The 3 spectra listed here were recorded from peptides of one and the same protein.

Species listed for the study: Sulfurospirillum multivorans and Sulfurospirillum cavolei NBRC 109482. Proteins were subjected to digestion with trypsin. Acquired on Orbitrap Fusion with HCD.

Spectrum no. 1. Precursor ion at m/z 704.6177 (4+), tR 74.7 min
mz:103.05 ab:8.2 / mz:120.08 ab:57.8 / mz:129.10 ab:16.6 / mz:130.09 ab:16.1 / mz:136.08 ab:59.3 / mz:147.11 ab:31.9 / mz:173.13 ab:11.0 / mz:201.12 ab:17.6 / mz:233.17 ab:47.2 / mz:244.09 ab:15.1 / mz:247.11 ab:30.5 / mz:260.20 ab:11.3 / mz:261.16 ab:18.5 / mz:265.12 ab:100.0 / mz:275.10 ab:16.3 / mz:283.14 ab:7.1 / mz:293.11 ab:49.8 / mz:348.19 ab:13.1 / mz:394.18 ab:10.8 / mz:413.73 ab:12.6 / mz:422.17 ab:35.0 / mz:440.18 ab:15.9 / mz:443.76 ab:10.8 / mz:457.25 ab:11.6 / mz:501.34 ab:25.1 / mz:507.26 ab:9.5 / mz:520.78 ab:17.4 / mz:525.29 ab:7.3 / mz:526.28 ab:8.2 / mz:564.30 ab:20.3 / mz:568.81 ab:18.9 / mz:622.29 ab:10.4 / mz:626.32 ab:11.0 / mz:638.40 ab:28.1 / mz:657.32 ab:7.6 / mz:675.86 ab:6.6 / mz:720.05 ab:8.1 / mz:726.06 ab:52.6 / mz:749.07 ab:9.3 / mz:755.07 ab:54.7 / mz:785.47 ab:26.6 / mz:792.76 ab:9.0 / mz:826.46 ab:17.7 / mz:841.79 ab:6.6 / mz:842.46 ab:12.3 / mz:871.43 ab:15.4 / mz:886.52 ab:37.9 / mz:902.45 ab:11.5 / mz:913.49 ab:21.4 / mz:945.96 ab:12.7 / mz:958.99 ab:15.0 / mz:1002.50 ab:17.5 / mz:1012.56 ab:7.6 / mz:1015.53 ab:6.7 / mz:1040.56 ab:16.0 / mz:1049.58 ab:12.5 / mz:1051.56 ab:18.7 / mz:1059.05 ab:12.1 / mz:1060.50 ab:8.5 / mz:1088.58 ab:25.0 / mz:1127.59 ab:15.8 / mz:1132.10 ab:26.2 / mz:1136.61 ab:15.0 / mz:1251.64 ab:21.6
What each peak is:
m/z 120.08: Imm-F
m/z 129.10: y(1)-H2O
m/z 130.09: y(1)-NH3
m/z 136.08: Imm-Y
m/z 147.11: y(1)
m/z 173.13: int IS-CO
m/z 201.12: int IS
m/z 233.17: int FI-CO
m/z 260.20: y(2)
m/z 261.16: int FI
m/z 265.12: a(2)
m/z 275.10: b(2)-H2O
m/z 293.11: b(2)
m/z 348.19: int FIS
m/z 422.17: b(3)-H2O
m/z 440.18: b(3)
m/z 443.76: y(8)++
m/z 501.34: y(5)
m/z 525.29: y(9)++
m/z 568.81: y(10)++
m/z 622.29: b(5)-H2O
m/z 626.32: y(11)++
m/z 638.40: y(6)
m/z 675.86: y(12)++
m/z 726.06: y(20)+++
m/z 755.07: y(21)+++
m/z 785.47: y(7)
m/z 792.76: y(22)+++
m/z 841.79: y(23)+++
m/z 886.52: y(8)
m/z 1049.58: y(9)
m/z 1088.58: y(20)++
m/z 1132.10: y(21)++
m/z 1136.61: y(10)
m/z 1251.64: y(11)
Putative IDs:
1) EYFISPGFRPSLAVDSYTFHGALIK 0.99

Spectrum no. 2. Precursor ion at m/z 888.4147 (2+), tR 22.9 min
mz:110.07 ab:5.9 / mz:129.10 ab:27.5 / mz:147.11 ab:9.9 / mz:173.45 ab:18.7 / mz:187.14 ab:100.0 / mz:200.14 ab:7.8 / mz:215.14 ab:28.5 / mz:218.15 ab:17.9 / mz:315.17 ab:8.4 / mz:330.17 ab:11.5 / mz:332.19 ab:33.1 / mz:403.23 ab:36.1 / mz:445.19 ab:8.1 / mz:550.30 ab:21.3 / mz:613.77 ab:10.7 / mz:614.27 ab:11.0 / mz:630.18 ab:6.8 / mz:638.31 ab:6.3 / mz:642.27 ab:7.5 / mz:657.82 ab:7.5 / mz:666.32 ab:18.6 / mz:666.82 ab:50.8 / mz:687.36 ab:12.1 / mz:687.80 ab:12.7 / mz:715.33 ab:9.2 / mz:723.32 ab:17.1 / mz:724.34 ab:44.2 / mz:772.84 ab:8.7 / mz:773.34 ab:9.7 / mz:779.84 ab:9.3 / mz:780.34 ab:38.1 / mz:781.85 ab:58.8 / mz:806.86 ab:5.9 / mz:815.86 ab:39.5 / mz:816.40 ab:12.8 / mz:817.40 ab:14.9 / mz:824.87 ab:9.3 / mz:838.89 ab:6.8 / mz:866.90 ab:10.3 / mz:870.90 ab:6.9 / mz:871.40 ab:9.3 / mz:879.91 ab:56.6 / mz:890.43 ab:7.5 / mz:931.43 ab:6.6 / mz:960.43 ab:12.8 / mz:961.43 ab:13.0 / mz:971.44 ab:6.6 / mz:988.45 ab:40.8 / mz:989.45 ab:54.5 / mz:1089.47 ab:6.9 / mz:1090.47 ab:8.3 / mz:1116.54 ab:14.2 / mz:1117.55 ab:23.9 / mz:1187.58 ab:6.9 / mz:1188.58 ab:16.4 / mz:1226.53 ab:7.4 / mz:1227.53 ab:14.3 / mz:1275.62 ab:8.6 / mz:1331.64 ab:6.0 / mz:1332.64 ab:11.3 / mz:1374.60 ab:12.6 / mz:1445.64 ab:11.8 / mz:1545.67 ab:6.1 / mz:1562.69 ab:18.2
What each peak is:
m/z 110.07: Imm-H
m/z 129.10: y(1)-H2O
m/z 147.11: y(1)
m/z 187.14: a(2)
m/z 200.14: y(2)-H2O
m/z 215.14: b(2)
m/z 218.15: y(2)
m/z 315.17: y(3)-NH3
m/z 330.17: b(3)
m/z 332.19: y(3)
m/z 403.23: y(4)
m/z 445.19: b(4)
m/z 550.30: y(5)
m/z 613.77: b(12)++
m/z 614.27: b(12)++ isotope
m/z 642.27: b(7)-H2O
m/z 666.32: y(13)++
m/z 687.36: y(6)
m/z 779.84: b(15)++
m/z 806.86: b(16)-NH3++
m/z 816.40: y(7)
m/z 931.43: y(8)
m/z 960.43: b(10)
m/z 961.43: b(10) isotope
m/z 988.45: y(9)
m/z 1089.47: b(11)
m/z 1090.47: b(11) isotope
m/z 1116.54: y(10)
m/z 1187.58: y(11)
m/z 1226.53: b(12)
m/z 1331.64: y(13)
Putative IDs:
1) TIDDGSAKGDEHFANAK 0.99

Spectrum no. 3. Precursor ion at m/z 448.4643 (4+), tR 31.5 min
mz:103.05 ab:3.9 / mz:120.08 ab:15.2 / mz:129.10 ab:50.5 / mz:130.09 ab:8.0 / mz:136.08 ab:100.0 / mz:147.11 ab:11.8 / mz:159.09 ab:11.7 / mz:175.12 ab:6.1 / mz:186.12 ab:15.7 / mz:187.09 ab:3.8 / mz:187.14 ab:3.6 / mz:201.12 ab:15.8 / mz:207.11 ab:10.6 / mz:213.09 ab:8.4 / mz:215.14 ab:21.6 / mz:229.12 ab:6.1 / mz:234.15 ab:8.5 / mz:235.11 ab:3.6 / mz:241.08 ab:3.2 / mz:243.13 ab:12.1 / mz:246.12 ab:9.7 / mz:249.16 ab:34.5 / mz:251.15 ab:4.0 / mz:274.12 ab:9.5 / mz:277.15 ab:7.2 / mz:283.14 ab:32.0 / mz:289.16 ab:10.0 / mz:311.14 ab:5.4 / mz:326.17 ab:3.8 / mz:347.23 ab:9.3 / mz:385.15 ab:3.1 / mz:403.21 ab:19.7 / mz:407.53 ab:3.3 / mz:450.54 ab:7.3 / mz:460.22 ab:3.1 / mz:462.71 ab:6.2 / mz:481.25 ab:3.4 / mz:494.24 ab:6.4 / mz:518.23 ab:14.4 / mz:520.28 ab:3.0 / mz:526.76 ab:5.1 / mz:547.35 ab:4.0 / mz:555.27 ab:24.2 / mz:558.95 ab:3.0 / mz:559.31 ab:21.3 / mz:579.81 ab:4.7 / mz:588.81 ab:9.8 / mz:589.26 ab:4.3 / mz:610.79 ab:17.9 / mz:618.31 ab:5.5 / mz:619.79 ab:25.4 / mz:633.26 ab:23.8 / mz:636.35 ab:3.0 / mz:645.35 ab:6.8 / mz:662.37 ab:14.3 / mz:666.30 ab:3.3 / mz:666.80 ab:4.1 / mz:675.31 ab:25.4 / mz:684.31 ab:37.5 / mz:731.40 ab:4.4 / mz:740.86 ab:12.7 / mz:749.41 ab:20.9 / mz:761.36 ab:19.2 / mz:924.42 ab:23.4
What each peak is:
m/z 120.08: Imm-F
m/z 136.08: Imm-Y
m/z 175.12: y(1)
m/z 186.12: int GK
m/z 215.14: int LE-CO
m/z 243.13: int LE
m/z 249.16: int YL-CO
m/z 277.15: int YL
m/z 283.14: a(2)
m/z 289.16: y(3)
m/z 311.14: b(2)
m/z 403.21: y(4)
m/z 462.71: y(8)++
m/z 494.24: y(13)+++
m/z 518.23: y(5)
m/z 526.76: y(9)++
m/z 555.27: y(10)++
m/z 610.79: y(11)-H2O++
m/z 619.79: y(11)++
m/z 633.26: y(6)
m/z 675.31: y(12)-H2O++
m/z 684.31: y(12)++
m/z 740.86: y(13)++
m/z 761.36: y(7)
m/z 924.42: y(8)
Putative IDs:
1) FYLEEGKYKDDNGGR 0.99
Likely co-fragmented peptide: FSDVTSLK, charge 2, m/z 448.74; its peaks: y(1) 147.11, b(2) 235.11, y(3) 347.23, y(5) 547.35, y(6) 662.37, y(7) 749.41

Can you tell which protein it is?
Membrane protein insertase YidC (yidC, A0AA86AM83, Sulfurospirillum multivorans).

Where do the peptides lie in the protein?
FYLEEGKYKDDNGGR (100-114), EYFISPGFRPSLAVDSYTFHGALIK (195-219), TIDDGSAKGDEHFANAK (227-243).

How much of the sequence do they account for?
57/528 residues (11%).